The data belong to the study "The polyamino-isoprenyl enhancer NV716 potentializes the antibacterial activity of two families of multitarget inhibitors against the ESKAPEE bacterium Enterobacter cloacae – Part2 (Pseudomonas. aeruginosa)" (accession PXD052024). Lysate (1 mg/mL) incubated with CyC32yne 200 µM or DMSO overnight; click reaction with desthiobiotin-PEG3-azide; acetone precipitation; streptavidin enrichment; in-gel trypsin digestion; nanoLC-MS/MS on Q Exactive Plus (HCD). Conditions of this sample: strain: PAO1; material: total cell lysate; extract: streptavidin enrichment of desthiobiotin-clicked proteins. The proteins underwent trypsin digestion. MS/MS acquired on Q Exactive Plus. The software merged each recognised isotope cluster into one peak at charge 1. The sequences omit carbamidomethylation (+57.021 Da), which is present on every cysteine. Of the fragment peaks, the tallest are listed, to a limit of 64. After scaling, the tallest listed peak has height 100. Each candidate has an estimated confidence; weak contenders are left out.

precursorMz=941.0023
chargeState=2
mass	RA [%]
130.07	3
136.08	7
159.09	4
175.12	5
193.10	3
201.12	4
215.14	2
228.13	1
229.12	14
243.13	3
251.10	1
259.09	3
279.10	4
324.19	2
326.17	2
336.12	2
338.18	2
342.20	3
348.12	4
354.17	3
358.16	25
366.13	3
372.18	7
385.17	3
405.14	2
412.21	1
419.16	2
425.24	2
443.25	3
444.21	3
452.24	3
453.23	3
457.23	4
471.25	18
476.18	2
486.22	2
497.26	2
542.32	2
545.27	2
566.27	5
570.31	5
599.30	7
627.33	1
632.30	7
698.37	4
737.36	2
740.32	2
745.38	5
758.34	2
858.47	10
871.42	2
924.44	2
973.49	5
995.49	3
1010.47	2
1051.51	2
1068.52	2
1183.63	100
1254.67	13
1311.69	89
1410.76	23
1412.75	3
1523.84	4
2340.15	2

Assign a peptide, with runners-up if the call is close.
VEELVGAPIDIISTGPDR (prob. 99%)

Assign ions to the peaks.
y1+ at 175.12 | y5+ at 545.27 | y6+ at 632.30 | y7+ at 745.38 | y8+ at 858.47 | y9+ at 973.49 | y11+ at 1183.63 | y12+ at 1254.67 | y13+ at 1311.69 | y14+ at 1410.76 | y15+ at 1523.84 | b2+ at 229.12 | b3+ at 358.16 | b4+ at 471.25 | b5+ at 570.31 | b6+ at 627.33 | b7+ at 698.37 | b4-H2O+ at 453.23 | a2+ at 201.12 | a4+ at 443.25 | a5+ at 542.32 | internal-EL-CO at 215.14 | internal-VGA at 228.13 | internal-EL at 243.13 | internal-EE at 259.09 | internal-ELV-H2O at 324.19 | internal-PID at 326.17 | internal-ELV at 342.20 | internal-EEL-H2O at 354.17 | internal-EEL at 372.18

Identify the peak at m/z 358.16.
The peak at m/z 358.16 comes from b3+, that is, the first 3 residues (VEE), charge 1+.